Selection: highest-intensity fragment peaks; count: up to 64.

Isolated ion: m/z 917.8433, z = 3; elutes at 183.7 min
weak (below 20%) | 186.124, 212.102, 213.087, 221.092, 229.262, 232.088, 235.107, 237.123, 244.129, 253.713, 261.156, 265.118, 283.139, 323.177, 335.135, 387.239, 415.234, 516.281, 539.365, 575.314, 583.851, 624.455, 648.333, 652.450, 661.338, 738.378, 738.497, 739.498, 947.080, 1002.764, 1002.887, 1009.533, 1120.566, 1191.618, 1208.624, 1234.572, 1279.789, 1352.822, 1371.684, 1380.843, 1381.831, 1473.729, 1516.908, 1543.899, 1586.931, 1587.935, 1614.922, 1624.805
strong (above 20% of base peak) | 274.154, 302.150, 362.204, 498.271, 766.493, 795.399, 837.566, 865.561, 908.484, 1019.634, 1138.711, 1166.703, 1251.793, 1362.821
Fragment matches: [(837.566, "a(8)"), (865.561, "b(8)"), (766.493, "b(7)"), (795.399, "y(7)"), (1019.634, "b(10)"), (302.150, "int. PGF"), (1166.703, "b(11)"), (908.484, "y(8)"), (1251.793, "a(12)"), (362.204, "y(3)"), (1138.711, "a(11)"), (1362.821, "b(13)-18"), (1009.533, "y(9)"), (237.123, "int. TY-28"), (261.156, "y(2)"), (1587.935, "a(15) iso1"), (1279.789, "b(12)"), (1208.624, "y(11)"), (1543.899, "b(14)"), (1380.843, "b(13)"), (335.135, "int. GYN"), (738.378, "y(6)"), (652.450, "b(6)"), (1614.922, "b(15)"), (575.314, "y(5)"), (624.455, "a(6)"), (1120.566, "y(10)-17"), (1586.931, "a(15)"), (415.234, "int. PGFI"), (1371.684, "y(12)"), (738.497, "a(7)"), (221.092, "int. GY"), (583.851, "b(11)^2+"), (265.118, "int. TY"), (539.365, "b(5)"), (244.129, "y(2)-17"), (516.281, "int. PGFIT"), (235.107, "int. YA")]
Sequences that fit:
- RIVLGLNVPGFITYAQTIGYNVTNK: 99%
Molecular formula: C127H203N33O35
Intensity explained: 78%

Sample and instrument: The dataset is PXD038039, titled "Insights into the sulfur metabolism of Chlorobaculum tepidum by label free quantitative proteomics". The biological material was derived from Chlorobaculum tepidum TLS. Experimental condition: material: whole cell lysate; time: 20 hours post incubation. Digestion: trypsin. Fragmented by HCD.